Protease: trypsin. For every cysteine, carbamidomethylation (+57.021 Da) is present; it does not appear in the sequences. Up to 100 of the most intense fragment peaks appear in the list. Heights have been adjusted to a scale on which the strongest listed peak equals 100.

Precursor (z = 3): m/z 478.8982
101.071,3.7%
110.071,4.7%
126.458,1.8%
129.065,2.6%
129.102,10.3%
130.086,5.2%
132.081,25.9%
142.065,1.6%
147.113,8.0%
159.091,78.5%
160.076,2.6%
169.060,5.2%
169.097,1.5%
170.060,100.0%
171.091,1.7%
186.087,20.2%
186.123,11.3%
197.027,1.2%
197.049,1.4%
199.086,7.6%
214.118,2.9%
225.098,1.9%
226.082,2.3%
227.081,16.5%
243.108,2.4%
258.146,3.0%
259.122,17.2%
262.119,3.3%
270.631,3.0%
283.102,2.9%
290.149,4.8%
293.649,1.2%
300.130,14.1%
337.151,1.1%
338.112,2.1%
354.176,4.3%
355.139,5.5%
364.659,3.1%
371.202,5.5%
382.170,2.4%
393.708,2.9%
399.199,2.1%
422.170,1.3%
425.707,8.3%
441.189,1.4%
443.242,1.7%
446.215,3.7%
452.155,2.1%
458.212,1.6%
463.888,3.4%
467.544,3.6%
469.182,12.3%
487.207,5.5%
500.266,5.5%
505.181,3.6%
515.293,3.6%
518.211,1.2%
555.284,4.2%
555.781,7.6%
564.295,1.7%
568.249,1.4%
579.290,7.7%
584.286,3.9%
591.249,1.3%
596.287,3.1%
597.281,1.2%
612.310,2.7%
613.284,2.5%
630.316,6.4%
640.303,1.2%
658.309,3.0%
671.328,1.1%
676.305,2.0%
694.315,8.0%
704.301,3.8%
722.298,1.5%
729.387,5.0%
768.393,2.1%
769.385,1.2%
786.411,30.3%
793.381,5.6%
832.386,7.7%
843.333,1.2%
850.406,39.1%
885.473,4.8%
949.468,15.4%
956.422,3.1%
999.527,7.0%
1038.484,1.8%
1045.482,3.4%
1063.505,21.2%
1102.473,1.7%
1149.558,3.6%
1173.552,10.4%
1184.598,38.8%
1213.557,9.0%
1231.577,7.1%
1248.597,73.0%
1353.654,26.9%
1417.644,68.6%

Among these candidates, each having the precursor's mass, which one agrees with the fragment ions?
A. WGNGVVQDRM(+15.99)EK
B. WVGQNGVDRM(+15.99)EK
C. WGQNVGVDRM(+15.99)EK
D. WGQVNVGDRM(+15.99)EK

Answer: C
Tally of matched b and y ions: 6 for A, 8 for B, 11 for C and 9 for D.

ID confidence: 99%
Peak assignments: 101.071 imm Q, 129.102 y1-H2O+, 130.086 y1-NH3+, 147.113 y1+, 159.091 imm W, 258.146 y2-H2O+, 290.149 y4++, 300.130 internal-GQN, 355.139 b3-NH3+, 371.202 internal-VDR, 393.708 y7-CH4SO++, 399.199 internal-GQNV, 425.707 y7++, 469.182 b4-NH3+, 515.293 y4-CH4SO+, 564.295 y10-CH4SO++, 568.249 b5-NH3+, 579.290 y4+, 596.287 y10++, 630.316 y5-CH4SO+, 676.305 y5-H2O+, 694.315 y5+, 729.387 y6-CH4SO+, 786.411 y7-CH4SO+, 793.381 y6+, 832.386 y7-H2O+, 850.406 y7+, 885.473 y8-CH4SO+, 949.468 y8+, 1063.505 y9+, 1173.552 y10-H2O+, 1184.598 y11-CH4SO+, 1231.577 y11-NH3+, 1248.597 y11+